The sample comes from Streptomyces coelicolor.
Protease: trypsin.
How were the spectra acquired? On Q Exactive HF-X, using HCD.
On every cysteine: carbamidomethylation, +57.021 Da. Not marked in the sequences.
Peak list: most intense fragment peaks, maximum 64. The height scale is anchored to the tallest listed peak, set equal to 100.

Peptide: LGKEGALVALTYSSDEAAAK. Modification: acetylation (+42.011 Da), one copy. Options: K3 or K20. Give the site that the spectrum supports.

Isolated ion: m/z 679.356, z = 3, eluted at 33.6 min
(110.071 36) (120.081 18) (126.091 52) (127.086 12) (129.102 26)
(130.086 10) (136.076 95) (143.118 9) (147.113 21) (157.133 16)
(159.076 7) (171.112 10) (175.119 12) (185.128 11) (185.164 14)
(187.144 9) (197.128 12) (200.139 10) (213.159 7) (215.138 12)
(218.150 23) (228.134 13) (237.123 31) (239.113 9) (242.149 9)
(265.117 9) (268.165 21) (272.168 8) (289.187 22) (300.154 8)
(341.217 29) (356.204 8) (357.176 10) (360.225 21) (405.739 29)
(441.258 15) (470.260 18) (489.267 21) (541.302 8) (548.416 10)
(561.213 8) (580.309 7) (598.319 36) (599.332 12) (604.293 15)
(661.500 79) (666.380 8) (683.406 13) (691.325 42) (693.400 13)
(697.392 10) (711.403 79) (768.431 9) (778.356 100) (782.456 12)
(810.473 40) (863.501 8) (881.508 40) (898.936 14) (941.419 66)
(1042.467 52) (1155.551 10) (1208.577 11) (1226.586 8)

The peptide is LGK[Acetyl]EGALVALTYSSDEAAAK, with the modification on K3. The signal assigned to b7+ at 711.403, y8+ at 778.356 and y9+ at 941.419 is compatible with K3 and not with K20.

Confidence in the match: confident, 98%
Marked peaks:
* 126.091 = immonium K(ac)-NH3
* 129.102 = y1-H2O+
* 130.086 = y1-NH3+
* 136.076 = immonium Y
* 143.118 = a2+
* 147.113 = y1+
* 157.133 = int. AL-CO
* 171.112 = b2+
* 185.128 = int. AL
* 185.164 = int. LV-CO
* 187.144 = int. LT-CO
* 197.128 = int. LT-H2O
* 200.139 = y2-H2O+
* 213.159 = int. LV
* 215.138 = int. LT
* 218.150 = y2+
* 228.134 = int. GK[Acetyl]
* 237.123 = int. TY-CO
* 242.149 = int. GAL
* 265.117 = int. TY
* 289.187 = y3+
* 300.154 = int. K[Acetyl]E
* 341.217 = b3+
* 356.204 = b7++
* 357.176 = int. GK[Acetyl]E
* 360.225 = y4+
* 405.739 = b8++
* 441.258 = b9++
* 470.260 = b4+
* 489.267 = y5+
* 580.309 = b6-H2O+
* 598.319 = b6+
* 604.293 = y6+
* 683.406 = a7+
* 691.325 = y7+
* 711.403 = b7+
* 778.356 = y8+
* 810.473 = b8+
* 863.501 = b9-H2O+
* 881.508 = b9+
* 941.419 = y9+
* 1042.467 = y10+
* 1155.551 = y11+
* 1208.577 = y12-H2O+
* 1226.586 = y12+